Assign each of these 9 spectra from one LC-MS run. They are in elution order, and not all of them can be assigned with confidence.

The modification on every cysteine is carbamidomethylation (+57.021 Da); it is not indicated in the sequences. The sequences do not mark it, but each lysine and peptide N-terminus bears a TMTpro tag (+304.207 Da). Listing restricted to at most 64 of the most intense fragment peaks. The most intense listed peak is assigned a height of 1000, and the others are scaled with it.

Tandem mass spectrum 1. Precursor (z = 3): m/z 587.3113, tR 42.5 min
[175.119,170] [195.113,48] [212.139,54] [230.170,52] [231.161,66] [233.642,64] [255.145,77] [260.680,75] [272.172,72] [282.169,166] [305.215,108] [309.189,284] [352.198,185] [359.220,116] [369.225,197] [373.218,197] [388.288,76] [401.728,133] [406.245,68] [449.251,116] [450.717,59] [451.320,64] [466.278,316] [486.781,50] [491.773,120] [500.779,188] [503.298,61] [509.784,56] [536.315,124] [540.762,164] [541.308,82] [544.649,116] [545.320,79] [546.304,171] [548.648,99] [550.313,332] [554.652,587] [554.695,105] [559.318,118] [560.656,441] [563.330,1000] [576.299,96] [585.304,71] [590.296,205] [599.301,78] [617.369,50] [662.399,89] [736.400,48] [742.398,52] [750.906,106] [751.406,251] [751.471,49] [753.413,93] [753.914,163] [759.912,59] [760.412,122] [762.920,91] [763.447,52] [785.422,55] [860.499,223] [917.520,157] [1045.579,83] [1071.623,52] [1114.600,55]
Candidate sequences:
* RSS[Phospho]QGPTVPPPPR 85%
* RS[Phospho]SQGPTVPPPPR 10%
The site of the modification is ambiguous.
Formula: C67[13C]7H124N21[15N]2O24P
Cleavages seen: 11 of 12
Assignments, assuming the first: 175.12 (y1), 272.17 (y2), 369.23 (y3), 466.28 (y4), 233.64 (y4(2+)), 563.33 (y5), 282.17 (y5(2+)), 662.40 (y6), 763.45 (y7), 860.50 (y8), 917.52 (y9), 1045.58 (y10), 231.16 (b1(2+)), 450.72 (b5(2+)), 599.30 (b8(2+)), 255.15 (y2-NH3), 352.20 (y3-NH3), 449.25 (y4-NH3), 546.30 (y5-NH3), 1114.60 (y11-H3PO4), 617.37 (b3-H3PO4), 309.19 (b3-H3PO4(2+)), 373.22 (b4-H3PO4(2+)), 401.73 (b5-H3PO4(2+)), 500.78 (b7-H3PO4(2+)), 540.76 (b7-H2O(2+)), 550.31 (b8-H3PO4(2+)), 590.30 (b8-H2O(2+)), 554.65 (parent-H3PO4(3+)), 195.11 (int. PP), 305.22 (whole tag)

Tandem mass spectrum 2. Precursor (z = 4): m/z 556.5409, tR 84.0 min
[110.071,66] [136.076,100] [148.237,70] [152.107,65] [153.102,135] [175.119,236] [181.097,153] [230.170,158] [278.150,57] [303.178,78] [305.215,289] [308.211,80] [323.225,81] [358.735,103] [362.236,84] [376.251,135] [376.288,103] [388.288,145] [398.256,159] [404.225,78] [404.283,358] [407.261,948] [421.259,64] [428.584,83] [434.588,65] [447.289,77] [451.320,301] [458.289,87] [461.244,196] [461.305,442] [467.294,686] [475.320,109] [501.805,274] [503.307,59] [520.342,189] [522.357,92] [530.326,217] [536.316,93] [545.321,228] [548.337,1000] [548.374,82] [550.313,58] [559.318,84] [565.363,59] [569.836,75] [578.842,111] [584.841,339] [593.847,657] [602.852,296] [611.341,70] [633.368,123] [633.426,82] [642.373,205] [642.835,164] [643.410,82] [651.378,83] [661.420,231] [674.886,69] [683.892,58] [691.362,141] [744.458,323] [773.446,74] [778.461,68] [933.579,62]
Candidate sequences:
* VGSLT[Phospho]PPSS[Phospho]PKTQR 98%
Formula: C78[13C]14H159N21[15N]4O33P2
Cleavages seen: 10 of 13
Assignments: 175.12 (y1), 303.18 (y2), 404.23 (y3), 933.58 (y5), 467.29 (y5(2+)), 642.84 (y8(2+)), 691.36 (y9(2+)), 461.24 (y9(3+)), 404.28 (b1), 461.31 (b2), 548.34 (b3), 661.42 (b4), 458.29 (y5-H2O(2+)), 501.81 (y6-H3PO4(2+)), 545.32 (y7-H3PO4(2+)), 593.85 (y8-H3PO4(2+)), 642.37 (y9-H3PO4(2+)), 530.33 (b3-H2O), 643.41 (b4-H2O), 744.46 (b5-H3PO4), 376.29 (a1), 520.34 (a3), 633.43 (a4), 305.22 (whole tag)

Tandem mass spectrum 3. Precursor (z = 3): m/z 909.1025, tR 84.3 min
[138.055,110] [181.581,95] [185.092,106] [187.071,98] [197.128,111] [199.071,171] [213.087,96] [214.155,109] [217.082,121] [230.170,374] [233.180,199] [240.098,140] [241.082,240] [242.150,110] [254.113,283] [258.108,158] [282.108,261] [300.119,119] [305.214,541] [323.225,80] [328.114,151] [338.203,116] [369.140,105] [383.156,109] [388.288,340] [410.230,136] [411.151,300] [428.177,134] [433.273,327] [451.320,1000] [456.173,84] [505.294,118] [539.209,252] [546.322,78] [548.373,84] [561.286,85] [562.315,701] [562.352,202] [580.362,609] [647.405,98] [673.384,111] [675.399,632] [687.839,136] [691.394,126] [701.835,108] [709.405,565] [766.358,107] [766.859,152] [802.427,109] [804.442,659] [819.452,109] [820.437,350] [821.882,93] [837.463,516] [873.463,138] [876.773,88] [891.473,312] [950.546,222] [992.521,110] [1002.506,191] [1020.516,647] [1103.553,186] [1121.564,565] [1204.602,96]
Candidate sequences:
* QEIESETTS[Phospho]EEQIQEEK 75%
* QEIESETT[Phospho]SEEQIQEEK 25%
The site of the modification is ambiguous.
Assignments, assuming the first: 451.32 (y1), 580.36 (y2), 709.41 (y3), 837.46 (y4), 950.55 (y5), 433.27 (b1), 562.32 (b2), 675.40 (b3), 804.44 (b4), 891.47 (b5), 1020.52 (b6), 1121.56 (b7), 562.35 (y2-H2O), 691.39 (y3-H2O), 819.45 (y4-H2O), 820.44 (y4-NH3), 410.23 (y4-H2O(2+)), 873.46 (b5-H2O), 1002.51 (b6-H2O), 1103.55 (b7-H2O), 1204.60 (b8-H2O), 647.41 (a3), 992.52 (a6), 199.07 (int. ES-H2O), 214.16 (int. QI-CO), 217.08 (int. ES), 240.10 (int. EQ-H2O), 242.15 (int. QI), 258.11 (int. EQ), 305.21 (whole tag)

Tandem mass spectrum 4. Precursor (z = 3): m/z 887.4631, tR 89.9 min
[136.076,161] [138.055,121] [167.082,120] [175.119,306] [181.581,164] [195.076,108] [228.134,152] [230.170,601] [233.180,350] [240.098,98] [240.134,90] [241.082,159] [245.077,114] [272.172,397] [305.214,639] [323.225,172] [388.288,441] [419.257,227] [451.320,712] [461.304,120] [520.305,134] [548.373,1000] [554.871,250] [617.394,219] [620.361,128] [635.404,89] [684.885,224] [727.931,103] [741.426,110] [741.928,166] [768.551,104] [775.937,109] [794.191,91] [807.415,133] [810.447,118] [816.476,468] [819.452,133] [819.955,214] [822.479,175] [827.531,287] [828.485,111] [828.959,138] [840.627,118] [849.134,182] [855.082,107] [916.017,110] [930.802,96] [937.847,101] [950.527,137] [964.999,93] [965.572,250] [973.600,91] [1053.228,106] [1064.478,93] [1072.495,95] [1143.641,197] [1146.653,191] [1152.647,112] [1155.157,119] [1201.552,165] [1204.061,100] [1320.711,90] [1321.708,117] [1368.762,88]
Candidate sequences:
* NTSAEKELS[Phospho]SPIS[Phospho]PK 60%
* NTSAEKELSS[Phospho]PIS[Phospho]PK 35%
The site of the modification is ambiguous.
Assignments, assuming the first: 451.32 (y1), 548.37 (y2), 419.26 (b1), 520.31 (b2), 807.42 (b5), 620.36 (b6(2+)), 1368.76 (b7), 684.89 (b7(2+)), 741.43 (b8(2+)), 617.39 (y3-H3PO4), 810.45 (y4-H2O), 827.53 (y5-H3PO4), 775.94 (b9-H3PO4(2+)), 819.45 (b10-H3PO4(2+)), 965.00 (b12-NH3(2+)), 305.21 (whole tag), 741.93 (b8(2+) M+1), 819.96 (b10-H3PO4(2+) M+1)

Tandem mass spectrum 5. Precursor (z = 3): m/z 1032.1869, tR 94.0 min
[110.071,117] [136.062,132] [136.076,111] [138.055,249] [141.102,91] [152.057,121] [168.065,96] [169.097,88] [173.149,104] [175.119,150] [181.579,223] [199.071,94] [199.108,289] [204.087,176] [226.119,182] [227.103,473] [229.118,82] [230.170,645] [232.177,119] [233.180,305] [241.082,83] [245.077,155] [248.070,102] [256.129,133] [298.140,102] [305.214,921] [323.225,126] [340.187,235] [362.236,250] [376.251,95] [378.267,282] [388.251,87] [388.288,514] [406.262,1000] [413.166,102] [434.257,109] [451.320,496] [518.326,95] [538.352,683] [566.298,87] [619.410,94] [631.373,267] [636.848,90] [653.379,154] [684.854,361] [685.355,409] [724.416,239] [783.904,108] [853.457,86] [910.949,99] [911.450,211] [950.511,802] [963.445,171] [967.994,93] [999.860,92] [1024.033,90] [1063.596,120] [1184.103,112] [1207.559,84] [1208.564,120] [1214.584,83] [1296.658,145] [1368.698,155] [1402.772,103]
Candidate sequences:
* TPQPCSRPAS[Phospho]PEPELLPEADSK 95%
Formula: C118[13C]14H215N30[15N]4O46PS
Cleavages seen: 11 of 21
Assignments: 451.32 (y1), 538.35 (y2), 653.38 (y3), 724.42 (y4), 853.46 (y5), 950.51 (y6), 1063.60 (y7), 1402.77 (y10), 406.26 (b1), 631.37 (b3), 566.30 (b7(2+)), 1368.70 (b10-H3PO4), 684.85 (b10-H3PO4(2+)), 910.95 (b14-H3PO4(2+)), 1024.03 (b16-H3PO4(2+)), 378.27 (a1), 298.14 (int. PEA), 340.19 (int. PEL), 413.17 (int. PEAD), 305.21 (whole tag), 685.36 (b10-H3PO4(2+) M+1), 911.45 (b14-H3PO4(2+) M+1)

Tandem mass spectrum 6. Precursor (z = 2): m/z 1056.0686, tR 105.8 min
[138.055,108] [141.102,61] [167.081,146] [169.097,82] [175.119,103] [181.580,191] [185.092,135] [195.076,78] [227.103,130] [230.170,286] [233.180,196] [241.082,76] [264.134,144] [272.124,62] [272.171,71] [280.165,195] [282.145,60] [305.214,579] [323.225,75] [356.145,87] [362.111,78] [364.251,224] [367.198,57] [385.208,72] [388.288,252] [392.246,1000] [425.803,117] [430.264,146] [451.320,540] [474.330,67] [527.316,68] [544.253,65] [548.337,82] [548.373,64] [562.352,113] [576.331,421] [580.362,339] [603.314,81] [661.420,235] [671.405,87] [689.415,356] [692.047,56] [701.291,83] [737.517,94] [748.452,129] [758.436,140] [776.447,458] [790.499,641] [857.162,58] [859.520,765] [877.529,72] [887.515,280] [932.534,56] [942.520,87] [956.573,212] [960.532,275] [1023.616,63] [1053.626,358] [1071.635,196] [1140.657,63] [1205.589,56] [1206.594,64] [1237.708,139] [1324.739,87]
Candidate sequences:
* SPSLSPSPPS[Phospho]PLEK 95%
Formula: C79[13C]14H154N17[15N]4O31P
Cleavages seen: 8 of 13
Assignments: 451.32 (y1), 580.36 (y2), 790.50 (y4), 392.25 (b1), 576.33 (b3), 689.42 (b4), 776.45 (b5), 960.53 (b7), 562.35 (y2-H2O), 859.52 (y5-H3PO4), 956.57 (y6-H3PO4), 1053.63 (y7-H3PO4), 527.32 (y7-H3PO4(2+)), 1140.66 (y8-H3PO4), 1237.71 (y9-H3PO4), 1324.74 (y10-H3PO4), 671.41 (b4-H2O), 758.44 (b5-H2O), 942.52 (b7-H2O), 364.25 (a1), 548.34 (a3), 661.42 (a4), 748.45 (a5), 932.53 (a7), 167.08 (int. PS-H2O), 185.09 (int. PS), 264.13 (int. PSP-H2O), 272.12 (int. SPS), 282.15 (int. PSP), 362.11 (int. PPS[Phospho]), 385.21 (int. PSLS), 701.29 (int. PPS[Phospho]PLE), 305.21 (whole tag)

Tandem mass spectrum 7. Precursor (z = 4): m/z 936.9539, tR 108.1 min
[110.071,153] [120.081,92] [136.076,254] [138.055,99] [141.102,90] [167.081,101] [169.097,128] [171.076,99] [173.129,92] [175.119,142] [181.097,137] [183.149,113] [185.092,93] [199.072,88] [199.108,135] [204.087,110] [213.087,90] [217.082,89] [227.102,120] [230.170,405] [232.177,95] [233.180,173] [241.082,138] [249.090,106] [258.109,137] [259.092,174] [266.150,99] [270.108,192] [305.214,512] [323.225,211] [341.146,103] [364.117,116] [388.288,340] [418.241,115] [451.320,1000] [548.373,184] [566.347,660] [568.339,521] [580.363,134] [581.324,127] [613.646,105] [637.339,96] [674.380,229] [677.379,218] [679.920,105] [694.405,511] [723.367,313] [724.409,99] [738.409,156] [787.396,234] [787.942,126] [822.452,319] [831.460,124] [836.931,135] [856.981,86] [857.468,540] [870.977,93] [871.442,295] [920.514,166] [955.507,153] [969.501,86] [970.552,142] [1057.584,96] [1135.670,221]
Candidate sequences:
* SGKQGS[Phospho]PDQVS[Phospho]PVSEM[Oxidation]TSTSLYQDK 75%
* S[Phospho]GKQGSPDQVS[Phospho]PVSEM[Oxidation]TSTSLYQDK 10%
The site of the modification is ambiguous.
Assignments, assuming the first: 451.32 (y1), 566.35 (y2), 694.41 (y3), 857.47 (y4), 970.55 (y5), 1057.58 (y6), 723.37 (b8(2+)), 787.40 (b9(2+)), 836.93 (b10(2+)), 677.38 (y3-NH3), 1135.67 (b6-H3PO4), 568.34 (b6-H3PO4(2+)), 674.38 (b8-H3PO4(2+)), 738.41 (b9-H3PO4(2+)), 787.94 (b10-H3PO4(2+)), 871.44 (b11-H3PO4(2+)), 969.50 (b13-H3PO4(2+)), 185.09 (int. PD-CO), 199.07 (int. SE-H2O), 213.09 (int. PD), 217.08 (int. SE), 249.09 (int. M[Oxidation]T), 341.15 (int. PDQ), 364.12 (int. SEM[Oxidation]), 136.08 (Y immonium), 305.21 (whole tag)

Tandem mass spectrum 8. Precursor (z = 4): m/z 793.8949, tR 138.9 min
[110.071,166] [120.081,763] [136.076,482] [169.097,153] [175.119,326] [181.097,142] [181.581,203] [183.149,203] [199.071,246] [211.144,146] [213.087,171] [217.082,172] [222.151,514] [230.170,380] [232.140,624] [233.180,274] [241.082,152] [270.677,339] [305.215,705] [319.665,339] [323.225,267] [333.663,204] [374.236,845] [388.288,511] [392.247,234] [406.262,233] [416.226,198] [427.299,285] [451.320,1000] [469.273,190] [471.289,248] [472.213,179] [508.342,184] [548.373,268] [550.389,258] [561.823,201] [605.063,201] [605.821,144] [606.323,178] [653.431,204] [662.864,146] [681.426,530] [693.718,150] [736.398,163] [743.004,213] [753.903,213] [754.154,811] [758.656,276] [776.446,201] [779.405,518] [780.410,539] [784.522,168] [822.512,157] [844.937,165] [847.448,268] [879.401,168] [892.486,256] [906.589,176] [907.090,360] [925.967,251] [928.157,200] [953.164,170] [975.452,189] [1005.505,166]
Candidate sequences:
* S[Phospho]PPLIGSESAYESFLSADDKASGR 90%
Formula: C123[13C]14H217N30[15N]4O49P
Cleavages seen: 8 of 23
Assignments: 175.12 (y1), 232.14 (y2), 822.51 (y5), 469.27 (y6(2+)), 605.82 (y9(2+)), 472.21 (b1), 779.41 (b4), 892.49 (b5), 471.29 (b2-H3PO4), 681.43 (b4-H3PO4), 120.08 (F immonium), 136.08 (Y immonium), 305.22 (whole tag), 606.32 (y9(2+) M+1)

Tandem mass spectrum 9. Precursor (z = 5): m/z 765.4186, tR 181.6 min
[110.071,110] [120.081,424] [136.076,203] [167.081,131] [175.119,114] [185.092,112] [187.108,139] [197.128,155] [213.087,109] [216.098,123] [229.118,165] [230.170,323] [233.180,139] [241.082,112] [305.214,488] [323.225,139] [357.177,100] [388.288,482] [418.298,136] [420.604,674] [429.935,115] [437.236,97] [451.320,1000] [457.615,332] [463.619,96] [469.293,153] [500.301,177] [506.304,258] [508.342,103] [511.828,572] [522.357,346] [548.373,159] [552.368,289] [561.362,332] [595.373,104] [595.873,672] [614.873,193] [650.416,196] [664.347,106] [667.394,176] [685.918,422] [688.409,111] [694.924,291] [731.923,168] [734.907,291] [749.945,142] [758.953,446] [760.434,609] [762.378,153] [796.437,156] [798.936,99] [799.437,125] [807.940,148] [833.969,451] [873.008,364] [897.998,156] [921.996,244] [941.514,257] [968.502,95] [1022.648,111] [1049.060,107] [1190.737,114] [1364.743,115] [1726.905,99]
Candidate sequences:
* KLGDVS[Phospho]PTQIDVSQFGSFKEDTK 99%
Formula: C143[13C]28H277N32[15N]8O54P
Cleavages seen: 15 of 22
Assignments: 451.32 (y1), 552.37 (y2), 667.39 (y3), 796.44 (y4), 614.87 (y5(2+)), 688.41 (y6(2+)), 731.92 (y7(2+)), 760.43 (y8(2+)), 833.97 (y9(2+)), 898.00 (y10(2+)), 941.51 (y11(2+)), 1022.65 (b4), 511.83 (b4(2+)), 561.36 (b5(2+)), 807.94 (b9(2+)), 922.00 (b11(2+)), 1190.74 (b6-H3PO4), 595.87 (b6-H3PO4(2+)), 694.92 (b8-H3PO4(2+)), 734.91 (b8-H2O(2+)), 758.95 (b9-H3PO4(2+)), 798.94 (b9-H2O(2+)), 873.01 (b11-H3PO4(2+)), 187.11 (int. VS), 216.10 (int. SQ), 229.12 (int. ID), 357.18 (int. QID), 120.08 (F immonium), 305.21 (whole tag), 799.44 (b9-H2O(2+) M+1)

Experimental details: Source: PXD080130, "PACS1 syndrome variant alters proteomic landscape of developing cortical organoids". Origin (species): Homo sapiens. Sample conditions: material: cortical organoids. Digestion: trypsin. For these measurements the instrument was Orbitrap Fusion Lumos and fragmentation was done by HCD.